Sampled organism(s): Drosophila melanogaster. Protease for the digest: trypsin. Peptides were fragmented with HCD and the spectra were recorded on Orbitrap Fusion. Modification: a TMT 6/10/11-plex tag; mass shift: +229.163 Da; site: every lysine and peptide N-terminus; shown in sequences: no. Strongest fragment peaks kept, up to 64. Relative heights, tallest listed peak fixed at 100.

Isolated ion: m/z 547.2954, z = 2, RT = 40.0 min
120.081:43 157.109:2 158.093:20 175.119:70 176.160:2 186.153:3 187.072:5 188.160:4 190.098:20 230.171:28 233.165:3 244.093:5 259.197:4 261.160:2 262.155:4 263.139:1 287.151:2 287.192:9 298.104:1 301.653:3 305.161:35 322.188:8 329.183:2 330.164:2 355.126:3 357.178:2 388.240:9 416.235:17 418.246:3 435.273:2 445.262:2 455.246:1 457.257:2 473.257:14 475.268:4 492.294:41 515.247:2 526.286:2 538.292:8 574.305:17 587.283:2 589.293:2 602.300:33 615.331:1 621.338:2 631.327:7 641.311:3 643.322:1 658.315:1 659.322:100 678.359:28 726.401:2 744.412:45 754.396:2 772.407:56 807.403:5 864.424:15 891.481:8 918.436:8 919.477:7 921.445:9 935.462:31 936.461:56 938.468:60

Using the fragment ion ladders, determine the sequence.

A precursor at m/z 547.2954 with charge 2+ means a neutral mass of 1092.576 Da.

The y series is read from the C-terminus and starts from water plus a proton (19.018):
y1 175.119: +156.101 = R
y2 322.188: +147.069 = F
y3 435.273: +113.085 = L/I
y4 492.294: +57.021 = G
y5 621.338: +129.044 = E
y6 678.359: +57.021 = G
y7 807.403: +129.044 = E
Final y -> MH+: 286.18 = G with the terminal +229.16

The b series goes from the N-terminus, and its starting value is a proton (1.007):
b1 287.192: +286.185 = G with the terminal +229.16
b2 416.235: +129.043 = E
b3 473.257: +57.022 = G
b4 602.300: +129.043 = E
b5 659.322: +57.022 = G
b6 772.407: +113.085 = L/I
b7 919.477: +147.070 = F
What is left from the last b ion to MH+ less water: 156.10 = R

GEGEGLFR, calculated mass 1092.577 Da, is the peptide that was matched. The ladders do not distinguish L from I.

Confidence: 99%
Identified fragments:
175.119,y1
322.188,y2
435.273,y3
492.294,y4
621.338,y5
678.359,y6
807.403,y7
287.192,b1
416.235,b2
473.257,b3
602.300,b4
659.322,b5
772.407,b6
919.477,b7
157.109,y1-H2O
158.093,y1-NH3
305.161,y2-NH3
418.246,y3-NH3
475.268,y4-NH3
455.246,b3-H2O
641.311,b5-H2O
754.396,b6-H2O
259.197,a1
388.240,a2
445.262,a3
574.305,a4
631.327,a5
744.412,a6
891.481,a7
538.292,p-H2O++
187.072,internal EG
233.165,internal LF-CO
244.093,internal GEG
261.160,internal LF
357.178,internal GEGL
120.081,Imm-F
230.171,tag ion